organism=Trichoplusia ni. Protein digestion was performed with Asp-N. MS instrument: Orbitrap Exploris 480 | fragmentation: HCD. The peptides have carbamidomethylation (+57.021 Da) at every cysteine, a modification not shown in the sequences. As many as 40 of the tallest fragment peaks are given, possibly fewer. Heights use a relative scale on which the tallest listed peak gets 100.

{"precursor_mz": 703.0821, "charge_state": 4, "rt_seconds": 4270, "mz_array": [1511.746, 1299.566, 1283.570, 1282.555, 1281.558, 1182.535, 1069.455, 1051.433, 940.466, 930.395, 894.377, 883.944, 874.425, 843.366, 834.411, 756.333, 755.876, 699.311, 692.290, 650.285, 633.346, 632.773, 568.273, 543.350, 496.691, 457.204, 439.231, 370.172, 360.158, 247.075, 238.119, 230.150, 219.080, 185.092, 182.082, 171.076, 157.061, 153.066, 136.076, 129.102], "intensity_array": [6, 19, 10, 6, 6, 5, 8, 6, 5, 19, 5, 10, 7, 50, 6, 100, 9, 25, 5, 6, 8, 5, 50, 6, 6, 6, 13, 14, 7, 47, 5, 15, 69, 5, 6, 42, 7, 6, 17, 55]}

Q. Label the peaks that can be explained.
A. 136.076 [imm. Y], 182.082 [y1+], 185.092 [PS internal], 219.080 [a2+], 230.150 [TK internal], 247.075 [b2+], 360.158 [b3+], 370.172 [PSAN internal], 439.231 [y3+], 457.204 [PSANS internal], 568.273 [y4+], 650.285 [y12++], 699.311 [y5+], 755.876 [b13++], 756.333 [y6+], 843.366 [y7+], 874.425 [b16-H2O++], 930.395 [y8+], 940.466 [b17++], 1051.433 [b9-H2O+], 1069.455 [b9+], 1182.535 [b10+], 1281.558 [y12-H2O+], 1282.555 [y12-H2O+ 13C], 1283.570 [b11+], 1299.566 [y12+]

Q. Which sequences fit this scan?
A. DMIDDKSYTLTKVPSANSSGMERTY
Match confidence: 99%
Could also be: nothing close

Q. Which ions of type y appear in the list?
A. y1, y3, y4, y5, y6, y7, y8 and y12.